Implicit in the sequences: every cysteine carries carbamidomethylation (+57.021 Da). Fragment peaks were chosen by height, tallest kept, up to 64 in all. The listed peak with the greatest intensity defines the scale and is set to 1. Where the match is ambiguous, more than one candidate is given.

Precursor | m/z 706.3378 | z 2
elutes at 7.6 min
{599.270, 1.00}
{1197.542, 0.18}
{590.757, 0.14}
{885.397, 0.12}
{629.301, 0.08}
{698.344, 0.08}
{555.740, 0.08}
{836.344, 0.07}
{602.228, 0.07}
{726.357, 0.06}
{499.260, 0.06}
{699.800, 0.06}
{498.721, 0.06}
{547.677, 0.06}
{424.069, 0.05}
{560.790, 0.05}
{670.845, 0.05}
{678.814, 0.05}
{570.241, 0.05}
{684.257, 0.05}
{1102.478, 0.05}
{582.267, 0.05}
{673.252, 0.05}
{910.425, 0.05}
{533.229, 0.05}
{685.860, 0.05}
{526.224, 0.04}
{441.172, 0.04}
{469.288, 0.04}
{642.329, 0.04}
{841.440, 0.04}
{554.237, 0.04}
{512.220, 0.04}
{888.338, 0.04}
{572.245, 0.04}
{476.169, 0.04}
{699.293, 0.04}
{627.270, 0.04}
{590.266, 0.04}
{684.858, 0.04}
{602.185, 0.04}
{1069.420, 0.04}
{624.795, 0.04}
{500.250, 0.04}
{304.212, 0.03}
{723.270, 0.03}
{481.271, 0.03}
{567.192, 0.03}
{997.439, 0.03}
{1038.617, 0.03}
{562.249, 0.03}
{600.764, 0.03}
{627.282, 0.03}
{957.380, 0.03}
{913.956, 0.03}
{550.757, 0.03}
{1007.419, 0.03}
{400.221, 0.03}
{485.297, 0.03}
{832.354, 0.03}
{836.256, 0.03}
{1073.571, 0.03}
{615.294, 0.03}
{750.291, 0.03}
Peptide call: TIPSQEQEHSQK
Certainty: 35%
Matched peaks: {"499.260": "y4", "885.397": "y7", "550.757": "y9^2", "1197.542": "y10", "599.270": "y10^2", "498.721": "y8-17^2", "590.266": "y10-18^2", "590.757": "y10-17^2", "699.293": "int. PSQEQE"}

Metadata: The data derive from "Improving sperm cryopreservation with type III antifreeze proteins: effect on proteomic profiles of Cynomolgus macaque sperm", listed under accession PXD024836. Recorded for this sample: organism: Macaca fascicularis; material: sperm. Protein digestion was performed with trypsin. The instrument was timsTOF Pro.